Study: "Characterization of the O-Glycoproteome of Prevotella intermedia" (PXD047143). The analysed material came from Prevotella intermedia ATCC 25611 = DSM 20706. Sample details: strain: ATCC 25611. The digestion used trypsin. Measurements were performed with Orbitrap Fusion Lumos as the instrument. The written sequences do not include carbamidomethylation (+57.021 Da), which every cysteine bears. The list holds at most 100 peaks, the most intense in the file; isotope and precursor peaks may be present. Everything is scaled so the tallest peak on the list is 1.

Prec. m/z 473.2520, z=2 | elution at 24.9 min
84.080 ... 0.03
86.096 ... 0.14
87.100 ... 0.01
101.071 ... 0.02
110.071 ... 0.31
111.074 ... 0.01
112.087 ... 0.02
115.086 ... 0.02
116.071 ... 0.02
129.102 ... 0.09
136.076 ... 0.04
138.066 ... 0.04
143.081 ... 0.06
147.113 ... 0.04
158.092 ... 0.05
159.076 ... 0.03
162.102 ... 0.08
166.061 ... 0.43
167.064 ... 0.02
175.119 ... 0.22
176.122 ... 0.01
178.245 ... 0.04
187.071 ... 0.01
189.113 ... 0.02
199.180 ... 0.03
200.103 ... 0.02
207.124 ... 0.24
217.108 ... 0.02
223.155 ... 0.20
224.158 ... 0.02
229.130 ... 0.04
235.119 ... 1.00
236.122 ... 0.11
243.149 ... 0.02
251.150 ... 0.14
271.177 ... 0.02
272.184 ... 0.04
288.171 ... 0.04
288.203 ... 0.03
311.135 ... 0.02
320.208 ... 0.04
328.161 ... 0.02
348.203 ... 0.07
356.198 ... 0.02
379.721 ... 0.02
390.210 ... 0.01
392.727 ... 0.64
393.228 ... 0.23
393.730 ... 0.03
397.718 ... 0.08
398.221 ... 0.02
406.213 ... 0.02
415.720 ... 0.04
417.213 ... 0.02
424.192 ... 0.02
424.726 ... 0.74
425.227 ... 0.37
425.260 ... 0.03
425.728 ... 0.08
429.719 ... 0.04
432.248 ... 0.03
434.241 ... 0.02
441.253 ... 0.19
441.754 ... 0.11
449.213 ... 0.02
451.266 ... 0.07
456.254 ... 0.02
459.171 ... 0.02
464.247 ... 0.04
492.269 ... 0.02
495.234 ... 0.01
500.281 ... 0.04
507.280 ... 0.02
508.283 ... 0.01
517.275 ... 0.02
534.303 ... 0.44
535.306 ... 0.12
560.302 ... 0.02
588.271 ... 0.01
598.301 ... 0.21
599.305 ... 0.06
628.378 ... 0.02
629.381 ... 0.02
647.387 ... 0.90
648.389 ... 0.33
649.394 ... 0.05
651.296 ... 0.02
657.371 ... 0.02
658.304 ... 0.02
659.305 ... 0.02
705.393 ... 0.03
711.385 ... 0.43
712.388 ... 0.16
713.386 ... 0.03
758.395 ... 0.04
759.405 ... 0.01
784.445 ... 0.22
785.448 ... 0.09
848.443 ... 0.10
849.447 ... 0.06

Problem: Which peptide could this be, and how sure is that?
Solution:
- PHIM[Oxidation]YLR - 0.99

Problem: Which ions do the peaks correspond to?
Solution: y1 +R (175.12), y2 +L (288.20), y3 +Y (451.27), y4 +M[Oxidation] (598.30), y5 +I (711.39), y5^2 (356.20), y6 +H (848.44), y6^2 (424.73), b2 +PH (235.12), b3 +I (348.20), b4 +M[Oxidation] (495.23), b5 +Y (658.30), y1-17 (158.09), y2-17 (271.18), y3-17 (434.24), y4-64 (534.30), y5-64 (647.39), y6-64 (784.45), y6-64^2 (392.73), b2-18 (217.11), a2 (207.12), a3 (320.21), p-64^2 (441.25), p-18^2 (464.25), int(HI-28) (223.16), int(HI) (251.15), int(IM[Oxidation]Y) (424.19), immonium L/I (86.10), immonium H (110.07), immonium R-17 (112.09), immonium Y (136.08), immonium L/I+i (87.10), immonium H+i (111.07), y1+i (176.12), int(HI-28)+i (224.16), b2+i (236.12), y6-64^2+i (393.23), y6-64^2+2i (393.73), y6^2+i (425.23), y6^2+2i (425.73), p-64^2+i (441.75), y4-64+i (535.31), y4+i (599.31), y5-64+i (648.39), y5-64+2i (649.39), b5+i (659.31), y5+i (712.39), y5+2i (713.39), y6-64+i (785.45), y6+i (849.45)

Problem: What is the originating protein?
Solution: Transporter (CTM62_03300, A0A2D3L5V1), residues 215 to 221; the same sequence is also encoded elsewhere (other genes: 11).